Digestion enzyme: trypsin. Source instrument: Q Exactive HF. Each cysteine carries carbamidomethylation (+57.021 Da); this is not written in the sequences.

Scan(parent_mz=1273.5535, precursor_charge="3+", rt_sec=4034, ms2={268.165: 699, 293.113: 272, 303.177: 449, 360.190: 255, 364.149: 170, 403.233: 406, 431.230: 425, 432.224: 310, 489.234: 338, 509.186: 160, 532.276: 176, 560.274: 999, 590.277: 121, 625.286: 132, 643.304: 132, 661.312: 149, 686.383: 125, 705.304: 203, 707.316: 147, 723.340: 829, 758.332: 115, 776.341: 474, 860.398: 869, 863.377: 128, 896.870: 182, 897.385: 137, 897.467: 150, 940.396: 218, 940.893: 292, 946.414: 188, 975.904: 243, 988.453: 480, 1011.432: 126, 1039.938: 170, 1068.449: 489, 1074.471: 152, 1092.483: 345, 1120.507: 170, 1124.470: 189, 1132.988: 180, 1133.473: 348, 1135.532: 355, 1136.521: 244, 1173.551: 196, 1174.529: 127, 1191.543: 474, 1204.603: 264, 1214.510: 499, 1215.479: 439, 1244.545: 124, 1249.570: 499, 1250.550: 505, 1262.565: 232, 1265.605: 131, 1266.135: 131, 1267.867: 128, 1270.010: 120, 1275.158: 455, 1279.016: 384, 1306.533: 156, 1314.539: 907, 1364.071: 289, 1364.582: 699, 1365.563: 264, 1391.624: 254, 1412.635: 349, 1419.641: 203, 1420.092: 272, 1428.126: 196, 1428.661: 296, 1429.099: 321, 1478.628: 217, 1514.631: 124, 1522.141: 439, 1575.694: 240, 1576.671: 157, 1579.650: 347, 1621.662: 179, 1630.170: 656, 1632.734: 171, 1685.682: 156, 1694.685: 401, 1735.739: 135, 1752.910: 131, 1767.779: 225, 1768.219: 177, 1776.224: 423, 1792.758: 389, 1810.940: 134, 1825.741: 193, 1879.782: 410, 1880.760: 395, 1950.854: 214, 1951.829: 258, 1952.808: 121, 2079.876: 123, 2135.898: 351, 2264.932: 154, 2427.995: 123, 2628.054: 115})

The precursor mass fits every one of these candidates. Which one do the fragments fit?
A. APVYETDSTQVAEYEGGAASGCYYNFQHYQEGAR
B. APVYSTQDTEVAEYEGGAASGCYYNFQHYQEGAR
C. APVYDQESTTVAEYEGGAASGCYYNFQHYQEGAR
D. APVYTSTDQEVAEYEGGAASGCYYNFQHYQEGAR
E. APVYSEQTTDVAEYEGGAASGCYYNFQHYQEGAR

A (APVYETDSTQVAEYEGGAASGCYYNFQHYQEGAR).

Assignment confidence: 99%
Peak assignments: {"y3": 303.177, "y4": 432.224, "y6": 723.340, "y7": 860.398, "y8": 988.453, "y9": 1135.532, "y10": 1249.570, "y10++": 625.286, "y11": 1412.635, "y12": 1575.694, "y13": 1735.739, "y14": 1792.758, "y14++": 896.870, "y15": 1879.782, "y15++": 940.396, "y16": 1950.854, "y16++": 975.904, "y17++": 1011.432, "y18++": 1039.938, "y19": 2135.898, "y19++": 1068.449, "y20": 2264.932, "y20++": 1132.988, "y21": 2427.995, "y21++": 1214.510, "y22++": 1279.016, "y23": 2628.054, "y23++": 1314.539, "y24++": 1364.071, "y25++": 1428.126, "y26++": 1478.628, "y27++": 1522.141, "y28++": 1579.650, "y30++": 1694.685, "y31++": 1776.224, "y32++": 1825.741, "b3": 268.165, "b4": 431.230, "b5": 560.274, "b6": 661.312, "b7": 776.341, "b8": 863.377, "b10": 1092.483, "b11": 1191.543, "b13": 1391.624, "b29++": 1630.170, "y20-NH3++": 1124.470, "y22-H2O++": 1270.010, "b6-H2O": 643.304, "b7-H2O": 758.332, "b9-H2O": 946.414, "b10-H2O": 1074.471, "b11-H2O": 1173.551, "b11-NH3": 1174.529, "b29-NH3++": 1621.662, "b30-NH3++": 1685.682, "a4": 403.233, "a5": 532.276, "p-NH3+++": 1267.867, "int(YE)": 293.113, "int(PVY)": 360.190, "int(AEY)": 364.149, "int(PVYE)": 489.234, "int(YETD)": 509.186, "int(PVYET)": 590.277, "int(PVYETD)": 705.304, "y15++ iso1": 940.893, "y24++ iso1": 1364.582}